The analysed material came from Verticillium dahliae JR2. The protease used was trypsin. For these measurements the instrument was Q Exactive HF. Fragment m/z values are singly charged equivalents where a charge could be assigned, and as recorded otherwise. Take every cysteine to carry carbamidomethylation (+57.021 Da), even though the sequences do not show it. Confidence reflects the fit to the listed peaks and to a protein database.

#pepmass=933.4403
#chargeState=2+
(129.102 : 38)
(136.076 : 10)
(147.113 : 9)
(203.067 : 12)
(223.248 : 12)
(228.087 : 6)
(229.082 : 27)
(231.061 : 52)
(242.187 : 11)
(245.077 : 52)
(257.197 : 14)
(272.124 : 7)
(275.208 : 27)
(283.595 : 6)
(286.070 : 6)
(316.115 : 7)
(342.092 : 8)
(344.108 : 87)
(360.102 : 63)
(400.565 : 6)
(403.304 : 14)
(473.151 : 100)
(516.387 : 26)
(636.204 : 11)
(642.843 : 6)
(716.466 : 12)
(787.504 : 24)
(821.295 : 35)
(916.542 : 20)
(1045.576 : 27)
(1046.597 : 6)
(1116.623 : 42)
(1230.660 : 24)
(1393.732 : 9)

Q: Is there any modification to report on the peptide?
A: Yes, the peptide is modified: acetylation on the N-terminus.

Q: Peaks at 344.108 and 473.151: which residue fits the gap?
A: Gap 129.043: glutamate (E), residue mass 129.043.

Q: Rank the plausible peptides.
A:
  (+42.01)-ADDEYNAEEAAELKKK (confidence 0.99)

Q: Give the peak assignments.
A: 147.113 y1 +K, 275.208 y2 +K, 403.304 y3 +K, 516.387 y4 +L, 716.466 y6 +AE, 787.504 y7 +A, 916.542 y8 +E, 1116.623 y10 +AE, 1230.660 y11 +N, 1393.732 y12 +Y, 229.082 b2 +(+42.01)-AD, 344.108 b3 +D, 473.151 b4 +E, 821.295 b7 +YNA, 129.102 y1-H2O, 257.197 y2-H2O, 316.115 a3, 203.067 internal-DD-CO, 231.061 internal-DD, 242.187 internal-LK, 245.077 internal-DE, 272.124 internal-EAA, 342.092 internal-DDE-H2O, 360.102 internal-DDE, 136.076 Y immonium

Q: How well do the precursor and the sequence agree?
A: Error in ppm: -1.6 (calculated m/z 933.4418).